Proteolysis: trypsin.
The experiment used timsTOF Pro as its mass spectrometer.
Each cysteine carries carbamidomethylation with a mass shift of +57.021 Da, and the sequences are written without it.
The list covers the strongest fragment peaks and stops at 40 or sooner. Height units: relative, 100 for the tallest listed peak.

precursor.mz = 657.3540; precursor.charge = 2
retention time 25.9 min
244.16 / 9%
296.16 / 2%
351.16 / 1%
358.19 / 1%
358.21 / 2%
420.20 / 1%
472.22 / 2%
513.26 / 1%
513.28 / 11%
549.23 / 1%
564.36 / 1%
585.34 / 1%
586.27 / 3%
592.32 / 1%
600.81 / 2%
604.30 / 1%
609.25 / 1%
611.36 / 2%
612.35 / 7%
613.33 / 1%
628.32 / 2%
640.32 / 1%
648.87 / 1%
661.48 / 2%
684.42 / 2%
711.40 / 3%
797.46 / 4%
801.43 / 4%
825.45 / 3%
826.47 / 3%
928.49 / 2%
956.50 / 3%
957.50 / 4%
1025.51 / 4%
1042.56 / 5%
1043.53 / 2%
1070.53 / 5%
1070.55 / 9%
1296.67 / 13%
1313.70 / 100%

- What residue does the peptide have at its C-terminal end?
  K, that is, lysine.

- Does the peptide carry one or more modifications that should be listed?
  No.

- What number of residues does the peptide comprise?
  The peptide is 12 residues long.

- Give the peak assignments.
  244.16 y2 +PK, 358.21 y3 +N, 801.43 y7, 513.28 b5, 612.35 b6 +V, 711.40 b7 +V, 825.45 b8 +N, 956.50 b9 +M, 1070.53 b10 +N, 472.22 y4-NH3, 586.27 y5-NH3, 797.46 a8, 1313.70 parent

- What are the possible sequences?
  RLGADVVNMNPK
How sure: secure
Runners-up: n/a

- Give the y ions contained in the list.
  y2, y3 and y7.

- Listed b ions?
  b5, b6, b7, b8, b9 and b10.

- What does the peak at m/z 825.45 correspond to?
  The signal at m/z 825.45 is annotated b8: the first 8 residues (RLGADVVN), charge 1+.

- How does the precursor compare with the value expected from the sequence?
  The theoretical m/z is 657.3534, which gives an error of +1.0 ppm.